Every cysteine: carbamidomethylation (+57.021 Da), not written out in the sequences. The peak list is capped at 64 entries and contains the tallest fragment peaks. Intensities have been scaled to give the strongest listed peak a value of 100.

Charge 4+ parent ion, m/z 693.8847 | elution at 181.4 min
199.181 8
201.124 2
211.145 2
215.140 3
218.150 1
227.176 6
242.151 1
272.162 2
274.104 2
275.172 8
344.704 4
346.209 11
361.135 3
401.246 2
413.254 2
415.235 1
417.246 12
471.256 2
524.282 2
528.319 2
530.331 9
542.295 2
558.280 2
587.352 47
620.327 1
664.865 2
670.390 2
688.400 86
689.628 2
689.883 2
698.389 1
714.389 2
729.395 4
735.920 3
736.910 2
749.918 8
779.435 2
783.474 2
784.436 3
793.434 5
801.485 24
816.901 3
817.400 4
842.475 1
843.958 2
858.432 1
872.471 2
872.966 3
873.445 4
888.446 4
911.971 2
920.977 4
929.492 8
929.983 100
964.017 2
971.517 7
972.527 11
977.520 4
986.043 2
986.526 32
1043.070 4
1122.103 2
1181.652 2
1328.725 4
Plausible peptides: {"ILESDRKEPLFGISTGN(+0.98)IITGLAAGAK": "95%"}
Molecular formula: C123H206N32O40; Calculated mass: 2771.5069 Da; Bond coverage: 19 of 26; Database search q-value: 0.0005; Source protein: Carbamoyl-phosphate synthase [ammonia], mitochondrial (Cps1, Q8C196); Precursor neutral mass: 2771.510 Da
Interpreted peaks: 929.98 (b17(2+)) | 688.40 (y8) | 587.35 (y7) | 986.53 (b18(2+)) | 801.49 (y9) | 417.25 (y5) | 346.21 (y4) | 530.33 (y6) | 275.17 (y3) | 199.18 (a2) | 749.92 (b13(2+)) | 971.52 (b8) | 227.18 (b2) | 793.43 (b14(2+)) | 920.98 (b17-H2O(2+)) | 1043.07 (b19(2+)) | 344.70 (y8(2+)) | 977.52 (b18-H2O(2+)) | 729.40 (b20(3+)) | 1328.73 (b11) | 872.97 (b16(2+) M+1) | 215.14 (int. IT) | 361.14 (int. STGN(+0.98)) | 784.44 (b14-H2O(2+)) | 872.47 (b16(2+)) | 1181.65 (b10) | 783.47 (y9-H2O) | 401.25 (y9(2+)) | 274.10 (int. TGN(+0.98)) | 528.32 (int. PLFGI) | 1122.10 (b21(2+)) | 689.63 (prec-NH3(4+)) | 272.16 (int. ITG) | 689.88 (prec-NH3(4+) M+1) | 670.39 (y8-H2O) | 843.96 (b15(2+)) | 211.15 (int. PL) | 664.87 (b11(2+)) | 558.28 (b5) | 201.12 (y2-NH3) | 842.48 (b7) | 218.15 (y2) | 415.24 (int. PLFG) | 620.33 (b17(3+)) | 242.15 (int. GLA)

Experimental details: The sample was obtained from Mus musculus. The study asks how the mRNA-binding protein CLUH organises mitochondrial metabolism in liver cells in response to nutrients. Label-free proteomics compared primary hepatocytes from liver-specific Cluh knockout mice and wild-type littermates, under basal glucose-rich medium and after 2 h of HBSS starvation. Proteins extracted in 4% SDS, acetone precipitated, reduced/alkylated, LysC/trypsin digested, SDB-RPS StageTip desalted; Easy nLC 1000 with 50 cm C18 column, 240 min gradient, Q Exactive Plus DDA top10 HCD; MaxQuant LFQ. Recorded for this sample: material: primary hepatocytes; genotype: liver-specific Cluh knockout. Proteins were proteolysed with trypsin. MS2 fragmentation method: HCD.